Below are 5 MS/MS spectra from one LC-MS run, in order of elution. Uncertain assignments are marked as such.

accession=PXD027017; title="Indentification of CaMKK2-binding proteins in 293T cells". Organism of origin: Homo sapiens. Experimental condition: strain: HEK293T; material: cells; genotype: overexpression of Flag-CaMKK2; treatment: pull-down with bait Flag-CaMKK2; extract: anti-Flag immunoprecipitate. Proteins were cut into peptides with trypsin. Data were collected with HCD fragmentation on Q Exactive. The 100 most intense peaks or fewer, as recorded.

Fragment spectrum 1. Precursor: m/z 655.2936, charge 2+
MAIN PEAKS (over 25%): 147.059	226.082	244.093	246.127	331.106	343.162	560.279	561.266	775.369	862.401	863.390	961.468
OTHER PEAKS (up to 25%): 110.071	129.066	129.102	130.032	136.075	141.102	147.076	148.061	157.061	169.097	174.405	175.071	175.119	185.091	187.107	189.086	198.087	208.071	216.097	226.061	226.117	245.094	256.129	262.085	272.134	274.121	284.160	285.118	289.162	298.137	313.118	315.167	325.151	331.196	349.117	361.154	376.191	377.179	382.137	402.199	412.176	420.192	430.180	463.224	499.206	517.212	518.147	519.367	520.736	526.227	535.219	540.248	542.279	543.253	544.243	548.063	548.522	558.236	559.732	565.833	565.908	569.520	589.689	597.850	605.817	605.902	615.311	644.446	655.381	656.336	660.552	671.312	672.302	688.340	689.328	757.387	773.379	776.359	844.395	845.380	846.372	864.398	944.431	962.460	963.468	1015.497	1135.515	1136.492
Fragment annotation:
y1 +R	175.119
y2 +N	289.162
y3 +S	376.191
y4 +S	463.224
y5 +P	560.279
y6 +Q	688.340
y7 +S	775.369
y8 +S	862.401
y9 +V	961.468
y10 +C[Propionamide]	1135.515
b2 +SS	175.071
b3 +C[Propionamide]	349.117
b5 +VS	535.219
y2-17	272.134
y5-17	543.253
y6-17	671.312
y8-18	844.395
y8-17	845.380
b2-18	157.061
b3-18	331.106
b4-18	430.180
b5-18	517.212
a2	147.076
SC[Propionamide]V internal	361.154
VSSQ internal	402.199
Best hit: SSC[Propionamide]VSSQPSSNR
Conf.: probable

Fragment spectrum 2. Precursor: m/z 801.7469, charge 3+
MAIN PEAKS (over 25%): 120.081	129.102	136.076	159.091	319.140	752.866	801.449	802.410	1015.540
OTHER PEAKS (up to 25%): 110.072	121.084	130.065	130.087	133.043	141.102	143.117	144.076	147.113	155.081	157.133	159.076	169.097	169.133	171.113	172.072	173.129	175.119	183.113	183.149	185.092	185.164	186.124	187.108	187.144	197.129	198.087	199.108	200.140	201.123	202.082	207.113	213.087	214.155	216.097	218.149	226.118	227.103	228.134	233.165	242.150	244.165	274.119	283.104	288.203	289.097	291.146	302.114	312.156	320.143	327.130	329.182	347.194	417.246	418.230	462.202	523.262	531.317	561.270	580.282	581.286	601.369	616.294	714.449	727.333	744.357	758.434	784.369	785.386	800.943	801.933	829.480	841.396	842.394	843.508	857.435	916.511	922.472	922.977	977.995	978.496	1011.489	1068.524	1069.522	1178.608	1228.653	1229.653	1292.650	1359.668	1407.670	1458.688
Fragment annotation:
y1 +K	147.113
y2 +A	218.149
y3 +E	347.194
y4 +A	418.230
y5 +L	531.317
y7 +NL	758.434
y8 +A	829.480
y9 +S	916.511
y12 +PSQ	1228.653
y17^2+	922.472
b2 +NG	172.072
b3 +F	319.140
b12	1359.668
b13^2+ +Q	744.357
y1-18	129.102
y1-17	130.087
y2-18	200.140
y2-17	201.123
y3-18	329.182
y18-17^2+	977.995
b3-17	302.114
a2	144.076
a3	291.146
imm(F)	120.081
imm(F) M+1	121.084
b3 M+1	320.143
y17^2+ M+1	922.977
y18-17^2+ M+1	978.496
y12 M+1	1229.653
Best hit: NGFIQSLK[Carbamidomethyl]DDPSQSANLLAEAK
Conf.: uncertain
Not ruled out: NGFIQSLKD[Carbamidomethyl]DPSQSANLLAEAK [outside chance]; NGFIQSLKDD[Carbamidomethyl]PSQSANLLAEAK [outside chance]
The peaks do not settle the modification site.

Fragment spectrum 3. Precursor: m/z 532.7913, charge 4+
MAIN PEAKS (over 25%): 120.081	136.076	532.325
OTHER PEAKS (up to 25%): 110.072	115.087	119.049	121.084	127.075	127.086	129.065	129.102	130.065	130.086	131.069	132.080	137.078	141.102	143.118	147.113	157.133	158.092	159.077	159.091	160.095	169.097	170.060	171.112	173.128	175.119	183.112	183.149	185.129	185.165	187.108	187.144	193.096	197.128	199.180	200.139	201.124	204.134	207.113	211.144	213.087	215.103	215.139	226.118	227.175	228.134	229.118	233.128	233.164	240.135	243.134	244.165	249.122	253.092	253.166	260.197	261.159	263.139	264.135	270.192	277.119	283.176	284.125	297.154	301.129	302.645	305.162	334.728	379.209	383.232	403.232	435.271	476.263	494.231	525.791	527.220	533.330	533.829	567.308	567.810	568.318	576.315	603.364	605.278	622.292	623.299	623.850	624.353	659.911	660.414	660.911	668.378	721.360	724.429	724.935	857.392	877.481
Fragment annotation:
y1 +R	175.119
y3 +GF	379.209
y4 +D	494.231
y5 +Q	622.292
y6 +V	721.360
b2 +YH	301.129
b9^2+	525.791
b10^2+ +T	576.315
b12^2+ +LA	668.378
y1-17	158.092
y2-17	305.162
y5-17	605.278
y5-18^2+	302.645
b10-18^2+	567.308
b11-18^2+	623.850
HLLA internal	435.271
imm(H)	110.072
imm(F)	120.081
imm(Y)	136.076
imm(F) M+1	121.084
imm(Y) M+1	137.078
b10-18^2+ M+1	567.810
y5 M+1	623.299
b11-18^2+ M+1	624.353
Best hit: YHLLAHTTLTLAAVQDGFR isolated at M+1
Conf.: secure

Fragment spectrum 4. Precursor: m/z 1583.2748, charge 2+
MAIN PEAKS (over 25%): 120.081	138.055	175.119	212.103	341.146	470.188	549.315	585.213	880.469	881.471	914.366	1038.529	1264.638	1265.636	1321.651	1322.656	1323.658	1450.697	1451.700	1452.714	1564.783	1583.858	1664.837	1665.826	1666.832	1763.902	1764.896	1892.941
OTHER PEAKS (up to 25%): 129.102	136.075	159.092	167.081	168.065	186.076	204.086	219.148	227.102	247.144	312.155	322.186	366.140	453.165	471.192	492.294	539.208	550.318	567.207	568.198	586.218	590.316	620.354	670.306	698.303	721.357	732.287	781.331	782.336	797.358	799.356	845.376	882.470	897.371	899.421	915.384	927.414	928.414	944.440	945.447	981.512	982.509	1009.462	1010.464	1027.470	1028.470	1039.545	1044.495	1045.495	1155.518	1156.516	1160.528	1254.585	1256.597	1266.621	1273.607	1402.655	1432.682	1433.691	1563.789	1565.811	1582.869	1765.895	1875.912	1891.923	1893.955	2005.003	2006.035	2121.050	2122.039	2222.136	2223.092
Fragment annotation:
y1 +R	175.119
y2 +F	322.186
y4 +GL	492.294
y5 +G	549.315
y6 +A	620.354
y8 +PY	880.469
y9 +T	981.512
y10 +G	1038.529
y12 +PE	1264.638
y13 +G	1321.651
y14 +E	1450.697
y15 +I	1563.789
y16 +T	1664.837
y17 +V	1763.902
y18 +Q[Deamidated]	1892.941
y19 +L	2006.035
y20 +D	2121.050
y21 +T	2222.136
b2 +VF	247.144
b8	944.440
b9 +T	1045.495
b10 +D	1160.528
b11 +L	1273.607
b12 +Q[Deamidated]	1402.655
y14-18	1432.682
y14-17	1433.691
y18-17	1875.912
b6-18	698.303
b8-17	927.414
b9-18	1027.470
a2	219.148
PN internal	212.103
PE internal	227.102
PNE internal	341.146
PNEE internal	470.188
PNEED internal	585.213
imm(F)	120.081
imm(Y)	136.075
PNEE internal M+1	471.192
y5 M+1	550.318
PNEED internal M+1	586.218
y8 M+1	881.471
y8 M+2	882.470
b8-17 M+1	928.414
b8 M+1	945.447
y9 M+1	982.509
b9-18 M+1	1028.470
y12 M+1	1265.636
y13 M+1	1322.656
y13 M+2	1323.658
y14 M+1	1451.700
y14 M+2	1452.714
y15 M+1	1564.783
y17 M+1	1764.896
y17 M+2	1765.895
y18 M+1	1893.955
y20 M+1	2122.039
Best hit: VFPNEEDLTDLQ[Deamidated]VTIEGPEGTPYAGGLFR
Conf.: secure

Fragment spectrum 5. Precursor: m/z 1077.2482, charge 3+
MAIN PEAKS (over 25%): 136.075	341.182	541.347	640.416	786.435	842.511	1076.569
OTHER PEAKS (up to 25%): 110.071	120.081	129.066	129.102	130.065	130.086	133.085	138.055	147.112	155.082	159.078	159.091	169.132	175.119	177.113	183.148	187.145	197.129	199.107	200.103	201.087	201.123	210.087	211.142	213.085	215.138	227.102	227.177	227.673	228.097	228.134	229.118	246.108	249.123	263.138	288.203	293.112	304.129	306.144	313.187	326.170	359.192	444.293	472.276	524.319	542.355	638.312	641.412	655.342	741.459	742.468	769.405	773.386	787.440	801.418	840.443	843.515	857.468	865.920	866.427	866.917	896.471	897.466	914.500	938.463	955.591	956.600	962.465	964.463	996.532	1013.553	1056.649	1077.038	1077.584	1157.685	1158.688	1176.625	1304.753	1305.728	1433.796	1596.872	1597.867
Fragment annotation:
y1 +R	175.119
y2 +I	288.203
y4 +GV	444.293
y5 +P	541.347
y6 +V	640.416
y7 +T	741.459
y8 +T	842.511
y9 +L	955.591
y10 +T	1056.649
y11 +T	1157.685
y12 +F	1304.753
y13 +E	1433.796
y14 +Y	1596.872
b2 +[Carbamidomethyl]-ST	246.108
b3 +L	359.192
b4 +L	472.276
b7 +SNL	786.435
b8 +A	857.468
b9 +G	914.500
b10 +V	1013.553
b11 +Y	1176.625
y5-17	524.319
b2-18	228.097
b3-18	341.182
b6-18	655.342
b7-17	769.405
b8-17	840.443
b9-18	896.471
b9-17	897.466
b10-17	996.532
AG internal	129.066
PG internal	155.082
VP-28 internal	169.132
TL-28 internal	187.145
VP internal	197.129
LS internal	201.123
TL internal	215.138
LL internal	227.177
NL internal	228.134
EV internal	229.118
FT internal	249.123
VY internal	263.138
YE internal	293.112
AAY internal	306.144
imm(F)	120.081
imm(Y)	136.075
y5 M+1	542.355
y7 M+1	742.468
b7 M+1	787.440
y8 M+1	843.515
y9 M+1	956.600
y11 M+1	1158.688
Best hit: [Carbamidomethyl]-STLLSNLAGVYSEVAAYEFTTLTTVPGVIR
Conf.: outside chance